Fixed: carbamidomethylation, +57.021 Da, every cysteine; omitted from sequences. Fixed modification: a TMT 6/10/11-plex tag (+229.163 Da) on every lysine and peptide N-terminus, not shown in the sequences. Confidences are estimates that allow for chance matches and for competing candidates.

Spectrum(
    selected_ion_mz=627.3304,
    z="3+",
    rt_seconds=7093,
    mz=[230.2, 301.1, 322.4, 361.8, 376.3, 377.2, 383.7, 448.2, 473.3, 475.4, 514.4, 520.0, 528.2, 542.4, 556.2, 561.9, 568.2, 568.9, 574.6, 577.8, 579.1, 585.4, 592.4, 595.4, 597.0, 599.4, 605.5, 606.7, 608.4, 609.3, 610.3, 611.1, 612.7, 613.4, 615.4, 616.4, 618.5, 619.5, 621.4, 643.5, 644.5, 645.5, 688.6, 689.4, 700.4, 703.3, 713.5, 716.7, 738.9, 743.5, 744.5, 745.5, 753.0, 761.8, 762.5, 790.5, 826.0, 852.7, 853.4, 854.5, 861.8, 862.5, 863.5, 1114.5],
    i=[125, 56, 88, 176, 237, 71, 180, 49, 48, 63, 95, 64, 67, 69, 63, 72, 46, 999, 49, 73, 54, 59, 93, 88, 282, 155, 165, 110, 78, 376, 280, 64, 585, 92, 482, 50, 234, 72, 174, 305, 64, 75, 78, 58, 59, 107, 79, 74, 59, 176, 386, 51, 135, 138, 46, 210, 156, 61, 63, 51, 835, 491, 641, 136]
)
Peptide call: AFFPCFDTPAVK with a sodium ion in place of a proton (+21.982 Da) (unlocalised)
P(correct): 0.90
Protein's organism: Homo sapiens
Annotation: 301.1 b1, 322.4 y4++, 376.3 y1, 377.2 y1 isotope, 448.2 b2, 475.4 y2, 568.9 b7++, 595.4 b3, 621.4 precursor-H2O+++, 643.5 y4, 644.5 y4 isotope, 703.3 b10++, 744.5 y5, 745.5 y5 isotope, 753.0 b11++, 790.5 y11++

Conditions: The sample was taken from Homo sapiens. Sample conditions: fraction: 5. Enzyme used for proteolysis: trypsin. Instrument: Orbitrap Fusion Lumos (fragmentation by CID). Fragment m/z values are accurate only to about 0.5.